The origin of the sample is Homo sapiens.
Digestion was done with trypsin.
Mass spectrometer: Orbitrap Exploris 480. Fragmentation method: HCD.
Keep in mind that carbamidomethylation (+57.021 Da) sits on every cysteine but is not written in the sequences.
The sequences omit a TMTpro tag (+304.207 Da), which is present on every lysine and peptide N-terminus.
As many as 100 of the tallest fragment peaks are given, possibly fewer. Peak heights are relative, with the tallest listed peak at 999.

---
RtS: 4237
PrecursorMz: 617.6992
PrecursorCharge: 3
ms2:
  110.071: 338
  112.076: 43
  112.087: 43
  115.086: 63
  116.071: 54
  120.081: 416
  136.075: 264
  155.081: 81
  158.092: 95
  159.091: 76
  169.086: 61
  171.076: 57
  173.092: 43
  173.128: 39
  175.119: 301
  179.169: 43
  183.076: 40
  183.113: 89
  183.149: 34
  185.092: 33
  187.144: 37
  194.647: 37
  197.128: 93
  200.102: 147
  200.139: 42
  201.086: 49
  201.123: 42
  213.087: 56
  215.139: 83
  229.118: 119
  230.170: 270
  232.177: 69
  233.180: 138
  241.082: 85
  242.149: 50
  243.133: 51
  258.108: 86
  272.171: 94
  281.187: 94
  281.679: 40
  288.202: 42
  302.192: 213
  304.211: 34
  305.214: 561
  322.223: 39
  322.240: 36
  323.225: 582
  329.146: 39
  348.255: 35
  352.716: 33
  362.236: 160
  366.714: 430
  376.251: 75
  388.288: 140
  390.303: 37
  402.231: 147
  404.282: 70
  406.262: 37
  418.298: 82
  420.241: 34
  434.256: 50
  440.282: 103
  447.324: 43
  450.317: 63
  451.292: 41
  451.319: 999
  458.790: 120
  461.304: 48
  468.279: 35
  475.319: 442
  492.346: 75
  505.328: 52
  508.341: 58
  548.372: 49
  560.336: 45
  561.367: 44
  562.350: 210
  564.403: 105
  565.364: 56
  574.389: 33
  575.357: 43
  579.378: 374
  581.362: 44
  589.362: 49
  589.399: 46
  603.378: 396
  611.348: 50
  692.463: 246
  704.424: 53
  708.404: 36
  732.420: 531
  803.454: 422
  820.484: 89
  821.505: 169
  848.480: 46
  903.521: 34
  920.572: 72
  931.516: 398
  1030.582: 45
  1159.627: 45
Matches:
1. GIQEAQVELQK, probability 99%
Mods: only the fixed ones; Molecular formula: C69[13C]14H141N17[15N]4O25; Mass error: -0.0 ppm; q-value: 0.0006; Source protein: Pyridoxal-dependent decarboxylase domain-containing protein 1 (PDXDC1, Q6P996); Protein positions: 616-626; Measured neutral mass: 1850.076 Da; Stretches of unproven order: none
Fragment assignments: y2-NH3^2 281.679, cleaved tag 305.214, QEA internal 329.146, b1 362.236, a2 447.324, y1 451.319, b2 475.319, y7^2 560.336, y2-H2O 561.367, y2-NH3 562.350, y2 579.378, b3 603.378, y3 692.463, a4 704.424, b4 732.420, b5 803.454, y4 821.505, a6 903.521, y5 920.572, b6 931.516, b7 1030.582, b8 1159.627